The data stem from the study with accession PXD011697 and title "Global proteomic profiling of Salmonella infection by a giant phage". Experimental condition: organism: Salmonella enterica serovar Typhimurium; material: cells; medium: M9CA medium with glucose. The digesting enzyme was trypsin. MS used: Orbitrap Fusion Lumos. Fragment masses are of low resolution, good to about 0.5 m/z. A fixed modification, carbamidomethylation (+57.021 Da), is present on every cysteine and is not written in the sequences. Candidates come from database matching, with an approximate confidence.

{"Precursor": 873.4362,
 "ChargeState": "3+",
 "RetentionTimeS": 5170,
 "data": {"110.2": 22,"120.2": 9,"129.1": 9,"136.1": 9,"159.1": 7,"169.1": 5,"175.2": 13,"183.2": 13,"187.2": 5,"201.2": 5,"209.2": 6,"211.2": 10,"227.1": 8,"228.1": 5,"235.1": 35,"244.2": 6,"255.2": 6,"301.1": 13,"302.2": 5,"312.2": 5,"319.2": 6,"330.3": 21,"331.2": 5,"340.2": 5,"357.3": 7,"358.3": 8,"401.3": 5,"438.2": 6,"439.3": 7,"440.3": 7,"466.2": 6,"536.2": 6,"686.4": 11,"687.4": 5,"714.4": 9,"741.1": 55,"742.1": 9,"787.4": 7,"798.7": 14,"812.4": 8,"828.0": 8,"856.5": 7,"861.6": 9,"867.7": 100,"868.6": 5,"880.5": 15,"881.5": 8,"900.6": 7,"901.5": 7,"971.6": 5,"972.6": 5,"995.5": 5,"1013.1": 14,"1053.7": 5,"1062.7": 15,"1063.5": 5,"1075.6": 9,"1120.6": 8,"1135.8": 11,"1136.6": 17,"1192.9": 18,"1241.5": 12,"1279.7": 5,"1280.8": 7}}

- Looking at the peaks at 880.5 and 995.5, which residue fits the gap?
  Spacing 115.0 -> aspartate (D), residue mass 115.0.

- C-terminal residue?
  Arginine, symbol R.

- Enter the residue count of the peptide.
  It contains 22 residues.

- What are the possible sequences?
  HPLFVTNVDDTRLDDIAAWTYR [almost certain, 99%]

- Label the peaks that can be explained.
  110.2 imm H
120.2 imm F
136.1 imm Y
159.1 imm W
175.2 y1+
235.1 b2+
330.3 b3-H2O+
439.3 y3+
741.1 y12++
798.7 y13++
812.4 b14++
828.0 y21+++
867.7 p-H2O+++
880.5 y7+
881.5 y7+ M+1
995.5 y8+
1013.1 y17++
1053.7 y18-H2O++
1062.7 y18++
1120.6 b10-H2O+
1192.9 y20++
1241.5 y21++

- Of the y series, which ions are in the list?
  y1, y3, y7, y8, y12, y13, y17, y18, y20 and y21.

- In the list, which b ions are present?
  b2 and b14.

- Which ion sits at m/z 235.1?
  At m/z 235.1: b2+, corresponding to the first 2 residues (HP), charge 1+.